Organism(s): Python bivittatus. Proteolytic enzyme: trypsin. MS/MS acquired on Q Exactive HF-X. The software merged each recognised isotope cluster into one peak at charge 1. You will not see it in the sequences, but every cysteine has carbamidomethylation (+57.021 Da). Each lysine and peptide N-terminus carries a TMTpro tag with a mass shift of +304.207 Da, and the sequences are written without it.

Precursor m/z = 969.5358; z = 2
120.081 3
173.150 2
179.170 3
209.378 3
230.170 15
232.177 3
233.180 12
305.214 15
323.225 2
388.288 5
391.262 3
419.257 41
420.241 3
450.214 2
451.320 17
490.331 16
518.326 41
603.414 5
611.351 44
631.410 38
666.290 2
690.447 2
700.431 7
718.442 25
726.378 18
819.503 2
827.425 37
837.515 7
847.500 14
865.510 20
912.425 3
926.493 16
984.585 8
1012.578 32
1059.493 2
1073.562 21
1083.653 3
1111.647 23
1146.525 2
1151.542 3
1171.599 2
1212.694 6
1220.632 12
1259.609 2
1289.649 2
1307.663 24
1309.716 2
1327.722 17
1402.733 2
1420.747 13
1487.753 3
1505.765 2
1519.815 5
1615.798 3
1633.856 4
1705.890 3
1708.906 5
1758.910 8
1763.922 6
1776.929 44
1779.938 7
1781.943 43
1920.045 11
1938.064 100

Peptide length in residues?
Residue count: 11.

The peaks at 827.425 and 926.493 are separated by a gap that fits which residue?
The difference is 99.068, which corresponds to valine (V), residue mass 99.068.

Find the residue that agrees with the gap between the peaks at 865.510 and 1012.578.
Observed difference: 147.068. Matching residue: phenylalanine (F). Residue mass: 147.068.

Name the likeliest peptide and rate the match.
NVLSFFVTDCK [secure, 99%]

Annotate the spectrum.
451.320 is y1 | 611.351 is y2 | 726.378 is y3 | 827.425 is y4 | 926.493 is y5 | 1073.562 is y6 | 1220.632 is y7 | 1307.663 is y8 | 1420.747 is y9 | 1519.815 is y10 | 419.257 is b1 | 518.326 is b2 | 631.410 is b3 | 718.442 is b4 | 865.510 is b5 | 1012.578 is b6 | 1111.647 is b7 | 1212.694 is b8 | 1327.722 is b9 | 1487.753 is b10 | 1289.649 is y8-H2O | 1402.733 is y9-H2O | 700.431 is b4-H2O | 847.500 is b5-H2O | 1309.716 is b9-H2O | 391.262 is a1 | 490.331 is a2 | 603.414 is a3 | 690.447 is a4 | 837.515 is a5 | 984.585 is a6 | 1083.653 is a7 | 1938.064 is prec | 120.081 is F immonium | 305.214 is cleaved tag

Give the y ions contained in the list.
y1, y2, y3, y4, y5, y6, y7, y8, y9 and y10.

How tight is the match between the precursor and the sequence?
Against the calculated m/z of 969.5362, the error is -0.4 ppm.

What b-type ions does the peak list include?
b1, b2, b3, b4, b5, b6, b7, b8, b9 and b10.